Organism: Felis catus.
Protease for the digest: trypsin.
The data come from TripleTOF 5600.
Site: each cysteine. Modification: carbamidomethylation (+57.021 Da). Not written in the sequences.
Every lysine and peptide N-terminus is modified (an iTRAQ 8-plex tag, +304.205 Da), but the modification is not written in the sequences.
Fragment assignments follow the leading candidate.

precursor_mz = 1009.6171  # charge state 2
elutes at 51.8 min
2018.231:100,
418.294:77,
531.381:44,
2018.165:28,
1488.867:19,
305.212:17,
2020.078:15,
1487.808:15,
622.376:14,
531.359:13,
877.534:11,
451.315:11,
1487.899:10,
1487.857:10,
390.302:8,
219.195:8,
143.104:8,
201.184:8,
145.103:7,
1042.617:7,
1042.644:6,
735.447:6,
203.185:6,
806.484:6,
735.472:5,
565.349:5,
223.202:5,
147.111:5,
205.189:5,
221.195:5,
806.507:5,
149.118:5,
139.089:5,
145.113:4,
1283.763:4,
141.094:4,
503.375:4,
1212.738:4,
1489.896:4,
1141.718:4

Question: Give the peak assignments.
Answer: 451.32 y1; 565.35 y2; 622.38 y3; 735.47 y4; 806.51 y5; 877.53 y6; 1487.86 y12; 418.29 b1; 531.38 b2; 1042.64 b7; 1141.72 b8; 1212.74 b9; 1283.76 b10; 735.45 y12-H2O^2; 390.30 a1; 503.38 a2; 2018.23 precursor; 305.21 cleaved tag

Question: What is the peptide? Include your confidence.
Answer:
- ILPTLEAVAALGNK	0.99